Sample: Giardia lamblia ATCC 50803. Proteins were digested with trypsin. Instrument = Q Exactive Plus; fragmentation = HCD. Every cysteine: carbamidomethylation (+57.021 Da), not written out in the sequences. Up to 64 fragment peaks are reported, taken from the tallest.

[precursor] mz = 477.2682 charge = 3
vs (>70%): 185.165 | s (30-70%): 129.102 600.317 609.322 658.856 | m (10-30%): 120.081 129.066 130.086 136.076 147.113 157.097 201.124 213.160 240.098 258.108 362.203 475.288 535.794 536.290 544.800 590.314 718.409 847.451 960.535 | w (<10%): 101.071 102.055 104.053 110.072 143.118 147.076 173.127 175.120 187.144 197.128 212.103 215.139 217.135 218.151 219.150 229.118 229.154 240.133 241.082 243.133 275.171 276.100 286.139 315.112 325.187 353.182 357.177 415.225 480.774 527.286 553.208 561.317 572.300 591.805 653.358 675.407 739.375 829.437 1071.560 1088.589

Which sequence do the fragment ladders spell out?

The precursor is at m/z 477.2682, its charge is 3+, and its neutral mass is 1428.783 Da.

y ladder, starting at 19.018 for water plus a proton, read from the C-terminus:
y1 147.113: +128.095 = K
y2 218.151: +71.038 = A
y3 275.171: +57.020 = G
y4 362.203: +87.032 = S
y5 475.288: +113.085 = L/I
y6 590.314: +115.026 = D
y7 718.409: +128.095 = K
y8 847.451: +129.042 = E
y9 960.535: +113.084 = L/I
y10 1088.589: +128.054 = Q
MH+ minus the last y ion: 341.20 = residues left unassigned

Partial sequence: [341.20]QLEKDLSGAK. Mass does not tell L from I, so L stands for either.

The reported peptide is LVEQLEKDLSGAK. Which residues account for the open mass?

341.20 = LVE (calculated 341.195)
Total: 1428.782 Da calculated, 1428.783 Da from the precursor.

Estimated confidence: 0.99
Ions assigned: imm Q at 101.071, imm E at 102.055, int GA at 129.066, y1-H2O at 129.102, y1-NH3 at 130.086, y1 at 147.113, a2 at 185.165, y2-NH3 at 201.124, b2 at 213.160, int LE-CO at 215.139, y2 at 218.151, int VE at 229.118, int EQ-H2O at 240.098, int LE at 243.133, int EQ at 258.108, y3 at 275.171, int VEQ at 357.177, y4 at 362.203, y8-H2O(2+) at 415.225, y5 at 475.288, y9(2+) at 480.774, y10-H2O(2+) at 535.794, y10-NH3(2+) at 536.290, y10(2+) at 544.800, y6-H2O at 572.300, y6 at 590.314, y11-H2O(2+) at 600.317, y11(2+) at 609.322, y12(2+) at 658.856, y7 at 718.409, y8-H2O at 829.437, y8 at 847.451, y9 at 960.535, y10-NH3 at 1071.560, y10 at 1088.589